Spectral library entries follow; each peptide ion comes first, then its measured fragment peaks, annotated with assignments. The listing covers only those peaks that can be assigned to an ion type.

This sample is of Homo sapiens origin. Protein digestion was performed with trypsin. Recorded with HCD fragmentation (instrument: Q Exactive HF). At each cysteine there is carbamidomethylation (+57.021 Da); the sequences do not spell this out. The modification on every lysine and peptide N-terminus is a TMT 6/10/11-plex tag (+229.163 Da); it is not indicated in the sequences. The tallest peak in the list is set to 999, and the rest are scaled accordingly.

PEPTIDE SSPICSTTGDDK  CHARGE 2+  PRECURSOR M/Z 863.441
230.170 999 tag ion
289.207 122 a1
317.202 265 b1
371.175 47 PIC internal
376.239 242 a2
376.275 582 y1
386.224 79 b2-H2O
404.234 333 b2
491.302 313 y2
586.377 163 a4
614.371 136 b4
663.351 125 y4
746.408 85 a5
764.398 111 y5
774.402 135 b5
861.433 91 b6
865.447 86 y6
952.479 124 y7
1112.507 137 y8
1235.574 86 b10
1322.646 104 y10
1350.605 76 b11
1409.679 61 y11
P(correct): 0.99

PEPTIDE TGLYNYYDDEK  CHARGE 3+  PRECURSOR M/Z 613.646
136.076 999 Imm-Y
230.170 181 tag ion
250.118 21 YN-CO internal
251.103 19 YD-CO internal
278.113 25 YN internal
279.098 16 YD internal
303.223 14 a1
331.217 35 b1
376.275 149 y1
388.239 114 b2
473.328 126 a3
487.308 48 y2-H2O
501.323 339 b3
505.318 141 y2
620.345 118 y3
636.392 61 a4
664.386 176 b4
717.362 19 y4-H2O
735.372 149 y4
750.434 65 a5
778.429 303 b5
898.435 39 y5
913.498 49 a6
941.494 27 b6
P(correct): 0.99

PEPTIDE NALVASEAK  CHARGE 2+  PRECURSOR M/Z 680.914
230.170 999 tag ion
316.218 108 a1
344.213 343 b1
376.275 297 y1
387.255 240 a2
415.250 564 b2
447.313 255 y2
500.339 96 a3
528.334 543 b3
576.354 73 y3
599.408 63 a4
627.403 311 b4
663.386 180 y4
698.439 183 b5
734.424 267 y5
785.471 67 b6
833.493 160 y6
914.514 81 b7
946.577 88 y7
1017.610 53 y8
P(correct): 0.99

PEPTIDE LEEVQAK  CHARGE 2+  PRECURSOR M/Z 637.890
230.170 999 tag ion
315.259 201 a1
343.254 205 b1
376.276 246 y1
444.301 94 a2
447.313 255 y2
472.297 290 b2
558.344 64 y3-NH3
573.344 141 a3
575.372 194 y3
601.339 502 b3
672.412 88 a4
674.439 149 y4
700.407 234 b4
800.470 48 a5
803.481 77 y5
828.466 251 b5
899.502 90 b6
932.523 122 y6
P(correct): 0.99

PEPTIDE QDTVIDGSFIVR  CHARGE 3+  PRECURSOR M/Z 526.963
120.081 658 Imm-F
158.092 113 y1-NH3
175.119 636 y1
201.123 117 TV internal
229.118 113 ID internal
230.170 574 tag ion
257.161 181 y2-NH3
260.088 105 DGS internal
274.187 188 y2
358.228 118 b1
387.271 216 y3
473.257 883 b2
534.340 192 y4
546.313 167 a3
556.295 374 b3-H2O
574.306 999 b3
621.372 119 y5
645.381 361 a4
673.374 514 b4
678.393 708 y6
793.420 474 y7
906.506 216 y8
P(correct): 0.99